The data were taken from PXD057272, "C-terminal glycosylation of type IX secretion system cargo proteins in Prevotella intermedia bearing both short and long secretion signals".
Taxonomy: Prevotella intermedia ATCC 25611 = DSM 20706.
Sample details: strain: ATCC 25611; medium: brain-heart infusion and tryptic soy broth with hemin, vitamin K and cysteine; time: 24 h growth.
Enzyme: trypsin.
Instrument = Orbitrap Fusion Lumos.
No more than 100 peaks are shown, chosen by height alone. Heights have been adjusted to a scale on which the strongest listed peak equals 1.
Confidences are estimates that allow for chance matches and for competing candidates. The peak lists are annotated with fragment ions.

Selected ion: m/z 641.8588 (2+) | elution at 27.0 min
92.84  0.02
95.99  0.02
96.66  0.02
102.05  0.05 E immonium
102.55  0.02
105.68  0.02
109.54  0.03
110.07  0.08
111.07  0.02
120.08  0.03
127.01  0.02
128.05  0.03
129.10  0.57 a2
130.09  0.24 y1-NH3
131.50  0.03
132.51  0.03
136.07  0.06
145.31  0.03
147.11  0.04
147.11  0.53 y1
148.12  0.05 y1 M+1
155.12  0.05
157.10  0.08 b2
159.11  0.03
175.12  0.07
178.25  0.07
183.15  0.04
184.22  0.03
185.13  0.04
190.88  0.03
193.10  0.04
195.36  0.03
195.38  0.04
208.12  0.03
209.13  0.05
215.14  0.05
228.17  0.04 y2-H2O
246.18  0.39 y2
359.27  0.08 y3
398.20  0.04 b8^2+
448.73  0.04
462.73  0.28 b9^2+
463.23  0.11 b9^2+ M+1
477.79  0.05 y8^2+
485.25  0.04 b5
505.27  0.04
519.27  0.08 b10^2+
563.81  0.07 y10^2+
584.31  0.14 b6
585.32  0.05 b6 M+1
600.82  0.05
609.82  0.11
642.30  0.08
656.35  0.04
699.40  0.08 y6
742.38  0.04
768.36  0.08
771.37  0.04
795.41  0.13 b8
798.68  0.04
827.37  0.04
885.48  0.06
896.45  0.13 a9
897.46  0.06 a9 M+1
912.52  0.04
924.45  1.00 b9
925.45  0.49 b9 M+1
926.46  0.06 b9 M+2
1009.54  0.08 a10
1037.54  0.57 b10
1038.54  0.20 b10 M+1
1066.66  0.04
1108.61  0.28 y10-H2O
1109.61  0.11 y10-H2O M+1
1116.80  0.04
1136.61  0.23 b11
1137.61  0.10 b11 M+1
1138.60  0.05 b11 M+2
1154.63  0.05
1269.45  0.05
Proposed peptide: GVGDRVPNEIVK (high, 99%)
Modifications: none
Theoretical neutral mass: 1281.7041 Da
Explained intensity: 76%
Cleavages seen: 8 of 11
Neutral mass: 1281.703 Da
Cleavage: one end was not made by the enzyme